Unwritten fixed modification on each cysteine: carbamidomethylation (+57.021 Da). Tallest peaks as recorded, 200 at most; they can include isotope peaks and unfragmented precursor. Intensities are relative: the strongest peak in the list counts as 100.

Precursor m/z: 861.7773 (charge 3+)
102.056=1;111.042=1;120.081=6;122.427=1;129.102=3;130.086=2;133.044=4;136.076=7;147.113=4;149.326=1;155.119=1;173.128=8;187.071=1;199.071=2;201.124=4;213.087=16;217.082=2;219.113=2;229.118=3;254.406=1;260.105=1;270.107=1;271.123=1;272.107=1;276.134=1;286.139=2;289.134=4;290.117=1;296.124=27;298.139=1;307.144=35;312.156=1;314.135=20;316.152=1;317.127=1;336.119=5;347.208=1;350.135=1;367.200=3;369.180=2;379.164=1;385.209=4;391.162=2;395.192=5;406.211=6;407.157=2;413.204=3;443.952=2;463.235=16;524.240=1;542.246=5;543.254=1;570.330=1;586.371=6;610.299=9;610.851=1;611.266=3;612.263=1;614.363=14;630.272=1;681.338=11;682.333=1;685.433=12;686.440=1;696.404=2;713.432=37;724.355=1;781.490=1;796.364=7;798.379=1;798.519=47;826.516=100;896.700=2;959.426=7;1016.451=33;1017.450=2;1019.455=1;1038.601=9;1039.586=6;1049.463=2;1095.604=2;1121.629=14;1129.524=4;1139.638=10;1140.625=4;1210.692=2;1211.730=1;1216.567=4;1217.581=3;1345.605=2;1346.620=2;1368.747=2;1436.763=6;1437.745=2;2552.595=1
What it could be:
1. RGLTSVVIPDTVESIGYDAFGVCK 0.99
PTMs: only the fixed ones
Molecular formula: C114H183N29O37S
Calculated mass: 2582.3050 Da
Intensity explained: 89%
Bond coverage: 17 of 23
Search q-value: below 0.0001
Observed mass: 2582.310 Da
Residues the ladder does not order: R1-V6, P9-D10
Peak identities:
- y1, 147.113
- y2, 307.144
- y3, 406.211
- y4, 463.235
- y5, 610.299
- y6, 681.338
- y7, 796.364
- y8, 959.426
- y9, 1016.451
- y10, 1129.524
- y11, 1216.567
- y12, 1345.605
- b6, 614.363
- b7, 713.432
- b8, 826.516
- b10, 1038.601
- b11, 1139.638
- b11²⁺, 570.330
- y1-H2O, 129.102
- y1-NH3, 130.086
- y2-H2O, 289.134
- y2-NH3, 290.117
- b7-NH3, 696.404
- b11-H2O, 1121.629
- b12-H2O²⁺, 610.851
- b14-H2O, 1436.763
- b14-NH3, 1437.745
- a6, 586.371
- a7, 685.433
- a8, 798.519
- TV-CO internal, 173.128
- DA internal, 187.071
- DT-H2O internal, 199.071
- TV internal, 201.124
- PD internal, 213.087
- DT internal, 217.082
- AF internal, 219.113
- VE internal, 229.118
- VC internal, 260.105
- AFG internal, 276.134
- PDT-H2O internal, 296.124
- DTV-H2O internal, 298.139
- PDT internal, 314.135
- DTV internal, 316.152
- GVC internal, 317.127
- GYD internal, 336.119
- YDA internal, 350.135
- DAFG internal, 391.162
- GYDA internal, 407.157
- PDTV internal, 413.204
- PDTVE internal, 542.246
- imm E, 102.056
- imm F, 120.081
- imm C(cam), 133.044
- imm Y, 136.076
- PDTVE internal M+1, 543.254
- a7 M+1, 686.440
- y9 M+1, 1017.450
- y12 M+1, 1346.620

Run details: Sample conditions: material: cell pellet. Protease used: trypsin. The data come from Q Exactive.